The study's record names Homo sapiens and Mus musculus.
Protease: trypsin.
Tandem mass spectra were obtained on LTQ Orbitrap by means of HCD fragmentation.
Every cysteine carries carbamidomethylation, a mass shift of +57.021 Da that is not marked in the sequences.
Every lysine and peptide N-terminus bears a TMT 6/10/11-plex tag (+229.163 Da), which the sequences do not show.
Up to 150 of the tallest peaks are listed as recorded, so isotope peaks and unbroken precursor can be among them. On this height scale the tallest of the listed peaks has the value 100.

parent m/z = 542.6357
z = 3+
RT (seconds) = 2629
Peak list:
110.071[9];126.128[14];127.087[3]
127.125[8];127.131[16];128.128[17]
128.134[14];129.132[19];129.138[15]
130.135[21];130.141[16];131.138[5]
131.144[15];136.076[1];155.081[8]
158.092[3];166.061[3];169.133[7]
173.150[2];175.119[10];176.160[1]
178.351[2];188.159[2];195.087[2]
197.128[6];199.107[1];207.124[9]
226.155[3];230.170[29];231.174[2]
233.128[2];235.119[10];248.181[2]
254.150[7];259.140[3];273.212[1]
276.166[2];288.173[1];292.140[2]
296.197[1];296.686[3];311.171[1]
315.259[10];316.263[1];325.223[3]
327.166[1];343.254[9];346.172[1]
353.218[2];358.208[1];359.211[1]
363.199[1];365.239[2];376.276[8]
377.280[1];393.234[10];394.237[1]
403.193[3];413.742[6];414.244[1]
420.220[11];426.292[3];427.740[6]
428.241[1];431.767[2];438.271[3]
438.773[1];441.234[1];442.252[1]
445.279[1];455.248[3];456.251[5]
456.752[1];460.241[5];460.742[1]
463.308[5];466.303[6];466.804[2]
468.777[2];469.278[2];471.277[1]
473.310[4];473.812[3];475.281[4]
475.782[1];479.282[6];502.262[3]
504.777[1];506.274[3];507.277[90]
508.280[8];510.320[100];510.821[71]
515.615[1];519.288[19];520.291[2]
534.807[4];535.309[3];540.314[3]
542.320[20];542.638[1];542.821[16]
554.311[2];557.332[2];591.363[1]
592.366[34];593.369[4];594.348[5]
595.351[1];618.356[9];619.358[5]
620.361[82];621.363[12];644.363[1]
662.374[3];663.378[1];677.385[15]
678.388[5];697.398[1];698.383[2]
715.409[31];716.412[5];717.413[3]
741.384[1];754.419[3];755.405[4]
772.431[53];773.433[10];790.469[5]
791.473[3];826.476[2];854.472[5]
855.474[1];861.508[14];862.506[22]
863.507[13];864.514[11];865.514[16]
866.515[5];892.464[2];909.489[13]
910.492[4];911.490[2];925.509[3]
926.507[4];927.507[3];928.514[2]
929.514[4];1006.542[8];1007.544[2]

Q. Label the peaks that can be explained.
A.
175.119 → y1
276.166 → y2
363.199 → y3
420.220 → y4
519.288 → y5
618.356 → y6
715.409 → y7
358.208 → y7^2
772.431 → y8
909.489 → y9
455.248 → y9^2
1006.542 → y10
393.234 → b1
507.277 → b2
620.361 → b3
854.472 → b5
427.740 → b5^2
456.251 → b6^2
504.777 → b7^2
554.311 → b8^2
158.092 → y1-NH3
259.140 → y2-NH3
346.172 → y3-NH3
403.193 → y4-NH3
502.262 → y5-NH3
697.398 → y7-H2O
698.383 → y7-NH3
754.419 → y8-H2O
755.405 → y8-NH3
892.464 → y9-NH3
365.239 → a1
479.282 → a2
592.366 → a3
826.476 → a5
542.638 → prec^3
127.087 → GP-CO internal
155.081 → GP internal
169.133 → PV-CO internal
195.087 → HG internal
197.128 → PV internal
207.124 → PH-CO internal
235.119 → PH internal
254.150 → GPV internal
292.140 → PHG internal
296.197 → PVV internal
353.218 → GPVV internal
110.071 → H immonium
136.076 → Y immonium
230.170 → tag ion
126.128 → reporter ion
127.125 → reporter ion
127.131 → reporter ion
128.128 → reporter ion
128.134 → reporter ion
129.132 → reporter ion
129.138 → reporter ion
130.135 → reporter ion
130.141 → reporter ion
131.138 → reporter ion
131.144 → reporter ion
231.174 → tag ion+i
394.237 → b1+i
428.241 → b5^2+i
456.752 → b6^2+i
508.280 → b2+i
520.291 → y5+i
593.369 → a3+i
619.358 → y6+i
621.363 → b3+i
716.412 → y7+i
717.413 → y7+2i
773.433 → y8+i
855.474 → b5+i
910.492 → y9+i
911.490 → y9+2i
1007.544 → y10+i

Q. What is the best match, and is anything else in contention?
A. YNIPHGPVVGSTR
P(correct): 0.99
Next best: n/a

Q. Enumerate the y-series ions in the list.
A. y1, y2, y3, y4, y5, y6, y7, y8, y9 and y10.

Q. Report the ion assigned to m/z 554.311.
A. m/z: 554.311 | Ion: b8^2 | Description: the first 8 residues (YNIPHGPV), charge 2+

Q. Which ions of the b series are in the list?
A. b1, b2, b3, b5, b6, b7 and b8.

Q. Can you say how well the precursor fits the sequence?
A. The theoretical m/z is 542.6369, which gives an error of -2.2 ppm.